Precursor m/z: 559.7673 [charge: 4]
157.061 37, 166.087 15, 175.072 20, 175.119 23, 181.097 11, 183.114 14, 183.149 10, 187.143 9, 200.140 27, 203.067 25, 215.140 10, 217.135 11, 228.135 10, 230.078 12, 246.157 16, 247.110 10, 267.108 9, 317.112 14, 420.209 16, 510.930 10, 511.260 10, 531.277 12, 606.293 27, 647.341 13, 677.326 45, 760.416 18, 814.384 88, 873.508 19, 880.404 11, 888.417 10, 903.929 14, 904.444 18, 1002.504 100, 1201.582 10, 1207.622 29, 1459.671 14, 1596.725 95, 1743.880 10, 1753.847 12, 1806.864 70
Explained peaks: 1596.725 y14 | 814.384 y7 | 1806.864 y16 | 677.326 y6 | 606.293 y5 | 200.140 NL-CO internal | 203.067 b2 | 175.072 a2 | 420.209 y4 | 317.112 b3 | 1459.671 y13 | 903.929 y16++ | 230.078 DN internal | 228.135 NL internal | 215.140 TI internal | 888.417 b8-H2O | 187.143 TI-CO internal | 267.108 HE internal
Peptide call: SDNLPLHENGMTIHAWSGEK [probable, 90%]
Calculated monoisotopic mass: 2235.0379 Da | Intensity explained: 55% | Order not fixed by the main ion series: S1-D2, P5-L6, E8-I13, S17-K20

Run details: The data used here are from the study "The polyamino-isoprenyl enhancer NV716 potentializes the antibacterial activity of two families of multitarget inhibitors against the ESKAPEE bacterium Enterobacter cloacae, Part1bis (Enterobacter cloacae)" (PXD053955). The sample is from Enterobacter cloacae. Experimental condition: strain: ATCC 23355; material: cell lysate; extract: streptavidin enrichment of click-labelled proteins. Digestion protease: trypsin. Instrument for these spectra: Q Exactive Plus. Fragments with a clear isotope pattern were recalculated as singly charged ions.